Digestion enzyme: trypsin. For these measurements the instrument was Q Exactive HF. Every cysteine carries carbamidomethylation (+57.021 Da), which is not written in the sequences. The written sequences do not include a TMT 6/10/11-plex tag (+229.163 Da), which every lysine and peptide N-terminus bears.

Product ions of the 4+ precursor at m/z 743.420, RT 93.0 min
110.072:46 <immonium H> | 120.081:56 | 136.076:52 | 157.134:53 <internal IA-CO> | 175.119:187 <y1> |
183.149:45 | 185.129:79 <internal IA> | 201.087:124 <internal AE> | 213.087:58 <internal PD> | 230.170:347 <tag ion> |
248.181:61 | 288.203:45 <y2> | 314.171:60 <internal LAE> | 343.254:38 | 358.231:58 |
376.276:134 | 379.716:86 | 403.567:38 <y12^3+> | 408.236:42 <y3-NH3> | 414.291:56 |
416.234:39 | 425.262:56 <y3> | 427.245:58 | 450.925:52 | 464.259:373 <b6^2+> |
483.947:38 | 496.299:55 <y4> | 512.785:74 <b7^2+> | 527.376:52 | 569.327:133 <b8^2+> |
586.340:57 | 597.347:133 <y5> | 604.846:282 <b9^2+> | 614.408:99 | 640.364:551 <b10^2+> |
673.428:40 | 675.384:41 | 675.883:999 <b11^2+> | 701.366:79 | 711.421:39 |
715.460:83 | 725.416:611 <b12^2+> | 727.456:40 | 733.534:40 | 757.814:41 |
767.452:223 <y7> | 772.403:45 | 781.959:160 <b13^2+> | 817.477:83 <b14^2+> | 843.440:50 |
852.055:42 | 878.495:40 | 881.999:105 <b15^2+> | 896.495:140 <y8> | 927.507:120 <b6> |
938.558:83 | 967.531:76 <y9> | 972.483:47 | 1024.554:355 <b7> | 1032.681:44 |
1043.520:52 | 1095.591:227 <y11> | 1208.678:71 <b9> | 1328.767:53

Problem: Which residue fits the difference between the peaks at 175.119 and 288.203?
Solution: The residue matching the gap of 113.084 is leucine or isoleucine (L/I), residue mass 113.084.

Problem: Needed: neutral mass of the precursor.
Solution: 2969.651 Da; that is (m/z − 1.00728) times 4.

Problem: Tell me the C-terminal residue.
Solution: Residue: arginine (R).

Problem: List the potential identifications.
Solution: RTVEPDPIAAAVLAELAGAEGITAHLR - confident, 99%

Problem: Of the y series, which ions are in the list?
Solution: y1, y2, y3, y4, y5, y7, y8, y9, y11 and y12.

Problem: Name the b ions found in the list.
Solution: b6, b7, b8, b9, b10, b11, b12, b13, b14 and b15.